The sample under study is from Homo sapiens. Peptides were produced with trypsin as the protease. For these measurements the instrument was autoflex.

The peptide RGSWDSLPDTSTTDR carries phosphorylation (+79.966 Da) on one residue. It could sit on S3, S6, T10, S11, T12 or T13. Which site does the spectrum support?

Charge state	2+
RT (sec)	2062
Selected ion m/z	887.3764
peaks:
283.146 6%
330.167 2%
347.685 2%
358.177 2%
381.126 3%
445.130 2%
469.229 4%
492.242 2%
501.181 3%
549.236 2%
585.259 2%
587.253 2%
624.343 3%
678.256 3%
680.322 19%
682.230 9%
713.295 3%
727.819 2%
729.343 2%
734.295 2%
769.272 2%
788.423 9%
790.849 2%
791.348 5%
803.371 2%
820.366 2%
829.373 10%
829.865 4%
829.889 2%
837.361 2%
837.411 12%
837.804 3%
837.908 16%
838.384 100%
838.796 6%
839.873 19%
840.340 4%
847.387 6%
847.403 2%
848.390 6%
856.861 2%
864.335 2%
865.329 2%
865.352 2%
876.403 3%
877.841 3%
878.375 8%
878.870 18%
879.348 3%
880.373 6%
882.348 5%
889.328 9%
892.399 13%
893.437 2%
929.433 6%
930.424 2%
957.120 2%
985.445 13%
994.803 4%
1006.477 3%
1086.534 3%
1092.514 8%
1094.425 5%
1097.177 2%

It is S3, and not S6, that fits b3 at 381.126, b5 at 682.230 and y10 at 1092.514. When tested against y6 at 680.322, b5 at 682.230 and y8 at 892.399, the placement at S3 holds and the placement at T10 does not. Ion(s) y6 at 680.322, b5 at 682.230 and y8 at 892.399: match for S3, no match for S11. The peptide is RGS(+79.97)WDSLPDTSTTDR; the site is S3.

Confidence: very strong, 99%
Fragment assignments: b3-H3PO4 (283.146), b3 (381.126), b4-H3PO4 (469.229), y4 (492.242), y6 (680.322), b5 (682.230), b13-NH3^2 (734.295), b6 (769.272), p-H3PO4^2 (838.384), b7-H2O (864.335), b7-NH3 (865.329), p-H2O^2 (878.375), p-NH3^2 (878.870), b7 (882.348), y8 (892.399), y10 (1092.514), b9 (1094.425)